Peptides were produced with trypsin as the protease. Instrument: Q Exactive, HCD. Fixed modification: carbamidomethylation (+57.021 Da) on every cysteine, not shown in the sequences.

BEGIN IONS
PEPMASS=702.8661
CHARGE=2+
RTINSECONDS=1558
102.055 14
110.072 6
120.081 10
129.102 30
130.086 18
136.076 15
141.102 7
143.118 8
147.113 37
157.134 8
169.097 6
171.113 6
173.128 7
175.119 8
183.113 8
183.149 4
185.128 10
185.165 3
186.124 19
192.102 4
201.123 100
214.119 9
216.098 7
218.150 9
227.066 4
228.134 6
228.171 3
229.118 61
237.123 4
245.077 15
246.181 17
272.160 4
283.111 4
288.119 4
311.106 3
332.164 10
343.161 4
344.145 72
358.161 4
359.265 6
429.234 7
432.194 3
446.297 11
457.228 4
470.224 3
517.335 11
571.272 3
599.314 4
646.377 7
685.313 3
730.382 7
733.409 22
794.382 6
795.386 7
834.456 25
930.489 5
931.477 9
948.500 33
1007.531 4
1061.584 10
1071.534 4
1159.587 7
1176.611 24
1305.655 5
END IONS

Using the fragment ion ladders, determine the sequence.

The neutral mass of the precursor (m/z 702.8661, 2+) is 1403.718 Da.

In the y series, reading runs from the C-terminus and begins at water plus a proton (19.018):
y1 147.113: +128.095 = K
y2 246.181: +99.068 = V
y3 359.265: +113.084 = L/I
y4 446.297: +87.032 = S
y5 517.335: +71.038 = A
y6 646.377: +129.042 = E
y7 733.409: +87.032 = S
y8 834.456: +101.047 = T
y9 948.500: +114.044 = N
y10 1061.584: +113.084 = L/I
y11 1176.611: +115.027 = D
y12 1305.655: +129.044 = E
From the final y ion to the whole peptide (MH+): 99.07 = V

The b series is read from the N-terminus and starts from a proton (1.007):
b2 229.118: +228.111 = tentatively D + L/I, or E + V, or M + P, order unknown
b3 344.145: +115.027 = D
b4 457.228: +113.083 = L/I
b5 571.272: +114.044 = N

Record: peptide VEDLNTSEASIVK, matched; mass 1403.714 Da, calculated. The mass differences alone cannot distinguish L from I.

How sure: 99%
Peak annotations: Imm-E at 102.055, y1-H2O at 129.102, y1-NH3 at 130.086, y1 at 147.113, a2 at 201.123, internal NT at 216.098, internal ED-H2O at 227.066, internal LN at 228.134, y2-H2O at 228.171, b2 at 229.118, internal ED at 245.077, y2 at 246.181, internal ASI at 272.160, internal SEA at 288.119, internal DLN at 343.161, b3 at 344.145, internal EDL at 358.161, y3 at 359.265, a4 at 429.234, y4 at 446.297, b4 at 457.228, y5 at 517.335, b5 at 571.272, y6 at 646.377, y7 at 733.409, y8 at 834.456, y9-H2O at 930.489, y9-NH3 at 931.477, y9 at 948.500, y10 at 1061.584, y11-NH3 at 1159.587, y11 at 1176.611, y12 at 1305.655